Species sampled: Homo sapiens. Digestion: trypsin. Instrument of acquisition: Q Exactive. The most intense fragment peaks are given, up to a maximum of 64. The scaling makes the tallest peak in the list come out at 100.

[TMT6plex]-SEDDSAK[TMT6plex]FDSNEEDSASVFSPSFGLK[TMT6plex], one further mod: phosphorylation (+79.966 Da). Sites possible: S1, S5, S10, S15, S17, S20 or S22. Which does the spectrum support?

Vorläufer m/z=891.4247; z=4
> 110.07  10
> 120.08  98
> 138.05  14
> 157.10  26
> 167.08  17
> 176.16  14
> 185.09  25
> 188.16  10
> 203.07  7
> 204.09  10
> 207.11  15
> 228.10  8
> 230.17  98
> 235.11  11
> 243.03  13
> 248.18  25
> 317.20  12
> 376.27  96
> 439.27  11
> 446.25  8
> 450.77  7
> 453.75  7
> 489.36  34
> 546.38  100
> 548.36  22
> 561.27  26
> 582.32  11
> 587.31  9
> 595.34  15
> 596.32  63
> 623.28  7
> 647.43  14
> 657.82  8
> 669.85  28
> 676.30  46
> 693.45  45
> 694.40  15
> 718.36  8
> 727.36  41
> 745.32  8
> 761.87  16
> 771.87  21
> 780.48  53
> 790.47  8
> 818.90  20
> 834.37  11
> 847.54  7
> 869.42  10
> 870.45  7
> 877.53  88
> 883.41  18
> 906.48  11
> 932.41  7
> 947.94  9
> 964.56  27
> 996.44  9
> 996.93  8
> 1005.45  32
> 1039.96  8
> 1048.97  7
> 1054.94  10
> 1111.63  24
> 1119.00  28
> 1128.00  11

The signal assigned to b7^2 at 596.32, b8^2 at 669.85 and b9^2 at 727.36 is compatible with S10 and not with S5. Ion(s) b12^2 at 932.41 and b13^2 at 996.93: match for S10, no match for S15. On the basis of b12^2 at 932.41 and b13^2 at 996.93, the site that fits is S10, not S17. Modified at S10: [TMT6plex]-SEDDSAK[TMT6plex]FDS[Phospho]NEEDSASVFSPSFGLK[TMT6plex].

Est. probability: 98%
Peak assignments: imm. F 120.08, int SP-CO 157.10, int SP-H2O 167.08, int SP 185.09, int DS 203.07, int FS-CO 207.11, whole tag 230.17, int FS 235.11, b1 317.20, y1 376.27, y6^2 439.27, b2 446.25, y2 489.36, y3 546.38, b3 561.27, b7-H2O^2 587.31, b7^2 596.32, b8^2 669.85, b4 676.30, y4 693.45, b9-H2O^2 718.36, b9^2 727.36, b5-H2O 745.32, b10-H3PO4^2 761.87, y5 780.48, b11-H3PO4^2 818.90, b6 834.37, y6 877.53, b12-H3PO4^2 883.41, b12^2 932.41, b13-H3PO4^2 947.94, y7 964.56, b13^2 996.93, b14-H3PO4^2 1005.45, b15-H3PO4^2 1048.97, y8 1111.63, b17-H3PO4^2 1128.00